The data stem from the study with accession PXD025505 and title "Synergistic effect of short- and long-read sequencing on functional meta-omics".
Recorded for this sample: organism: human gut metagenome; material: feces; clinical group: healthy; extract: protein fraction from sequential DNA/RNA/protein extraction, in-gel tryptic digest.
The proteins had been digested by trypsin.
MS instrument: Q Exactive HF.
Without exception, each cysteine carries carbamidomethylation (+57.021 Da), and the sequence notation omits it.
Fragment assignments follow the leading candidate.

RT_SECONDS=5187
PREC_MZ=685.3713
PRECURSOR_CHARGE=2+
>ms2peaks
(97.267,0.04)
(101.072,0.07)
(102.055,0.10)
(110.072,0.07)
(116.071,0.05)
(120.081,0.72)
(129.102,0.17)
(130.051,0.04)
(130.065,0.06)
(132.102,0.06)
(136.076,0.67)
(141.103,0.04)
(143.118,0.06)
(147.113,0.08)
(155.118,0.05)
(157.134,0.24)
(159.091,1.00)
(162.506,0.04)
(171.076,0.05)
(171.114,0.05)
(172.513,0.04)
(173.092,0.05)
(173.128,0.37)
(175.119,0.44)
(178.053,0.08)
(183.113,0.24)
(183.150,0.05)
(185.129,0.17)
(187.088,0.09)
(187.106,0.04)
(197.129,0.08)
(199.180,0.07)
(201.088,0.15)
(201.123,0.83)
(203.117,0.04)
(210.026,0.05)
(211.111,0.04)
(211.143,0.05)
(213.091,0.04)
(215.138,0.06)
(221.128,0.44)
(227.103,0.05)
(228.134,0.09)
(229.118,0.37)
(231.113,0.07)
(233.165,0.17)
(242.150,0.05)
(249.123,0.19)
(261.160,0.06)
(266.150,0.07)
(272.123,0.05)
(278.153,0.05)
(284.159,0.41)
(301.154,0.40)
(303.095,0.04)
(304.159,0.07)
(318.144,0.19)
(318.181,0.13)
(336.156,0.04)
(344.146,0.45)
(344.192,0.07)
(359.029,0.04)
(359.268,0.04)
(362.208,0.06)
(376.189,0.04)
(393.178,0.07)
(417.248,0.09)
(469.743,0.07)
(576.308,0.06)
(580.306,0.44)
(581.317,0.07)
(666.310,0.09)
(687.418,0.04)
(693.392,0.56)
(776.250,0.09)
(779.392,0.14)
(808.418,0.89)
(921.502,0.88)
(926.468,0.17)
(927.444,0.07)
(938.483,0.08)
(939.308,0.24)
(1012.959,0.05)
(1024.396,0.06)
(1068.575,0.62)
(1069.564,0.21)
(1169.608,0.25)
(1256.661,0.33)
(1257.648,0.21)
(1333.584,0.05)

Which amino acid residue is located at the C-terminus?
That is arginine (R).

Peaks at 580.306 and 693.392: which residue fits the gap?
Gap 113.086: leucine or isoleucine (L/I), residue mass 113.084.

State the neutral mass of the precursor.
1368.728 Da; that is (m/z − 1.00728) times 2.

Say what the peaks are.
| m/z | ion |
|---|---|
| 808.42 | y_6 |
| 921.50 | y_7 |
| 201.12 | b_2 |
| 120.08 | immonium F |
| 136.08 | immonium Y |
| 1068.58 | y_8 |
| 693.39 | y_5 |
| 580.31 | y_4 |
| 221.13 | int. TF-28 |
| 175.12 | y_1 |
| 284.16 | b_3-18 |
| 229.12 | int. LD |
| 173.13 | a_2 |
| 1256.66 | y_10 |
| 1169.61 | y_9 |
| 183.11 | b_2-18 |
| 318.14 | int. STF-18 |
| 249.12 | int. TF |
| 233.17 | int. FL-28 |
| 102.06 | immonium E |
| 417.25 | y_3 |
| 304.16 | y_2 |
| 231.11 | int. TF-18 |
| 261.16 | int. FL |
| 576.31 | y_9-18(2+) |
| 362.21 | int. TFL |
| 376.19 | int. FLD |
| 336.16 | int. STF |

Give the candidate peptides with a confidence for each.
ISTFLDIYIER (near certain)